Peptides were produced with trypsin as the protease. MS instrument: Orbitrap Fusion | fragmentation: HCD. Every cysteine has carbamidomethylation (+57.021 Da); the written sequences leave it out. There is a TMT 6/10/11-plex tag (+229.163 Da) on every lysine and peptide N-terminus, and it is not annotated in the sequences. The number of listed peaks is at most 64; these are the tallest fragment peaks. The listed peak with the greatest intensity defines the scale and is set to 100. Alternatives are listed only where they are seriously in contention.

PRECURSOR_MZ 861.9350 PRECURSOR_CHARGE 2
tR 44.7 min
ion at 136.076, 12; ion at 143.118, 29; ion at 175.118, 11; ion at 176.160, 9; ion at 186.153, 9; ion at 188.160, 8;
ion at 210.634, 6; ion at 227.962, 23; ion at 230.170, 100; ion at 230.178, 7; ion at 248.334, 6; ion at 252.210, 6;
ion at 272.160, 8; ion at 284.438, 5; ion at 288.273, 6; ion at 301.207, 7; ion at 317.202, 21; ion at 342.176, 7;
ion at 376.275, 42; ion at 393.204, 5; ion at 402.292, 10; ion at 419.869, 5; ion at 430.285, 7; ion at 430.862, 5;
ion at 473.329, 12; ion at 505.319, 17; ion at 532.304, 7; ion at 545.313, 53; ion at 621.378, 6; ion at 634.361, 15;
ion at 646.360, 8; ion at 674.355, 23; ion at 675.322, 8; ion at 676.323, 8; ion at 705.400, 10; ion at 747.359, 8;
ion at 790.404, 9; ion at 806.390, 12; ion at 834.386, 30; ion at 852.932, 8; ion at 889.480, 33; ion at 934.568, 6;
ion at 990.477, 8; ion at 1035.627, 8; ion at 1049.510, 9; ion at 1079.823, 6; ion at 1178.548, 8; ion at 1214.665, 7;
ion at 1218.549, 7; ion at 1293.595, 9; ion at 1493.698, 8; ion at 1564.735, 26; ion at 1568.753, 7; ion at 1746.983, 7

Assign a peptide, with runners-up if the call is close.
SLDECPSAEEK (confidence 0.99)

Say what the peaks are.
230.170 (intact tag) | 317.202 (b1) | 376.275 (y1) | 402.292 (a2) | 430.285 (b2) | 505.319 (y2) | 545.313 (b3) | 634.361 (y3) | 646.360 (a4) | 674.355 (b4) | 705.400 (y4) | 806.390 (a5) | 834.386 (b5) | 852.932 (parent-H2O++) | 889.480 (y6) | 1049.510 (y7) | 1178.548 (y8) | 1218.549 (b9)

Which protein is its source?
GH01188p (Dmel\CG5886, Q9VBL3), residues 28 to 38.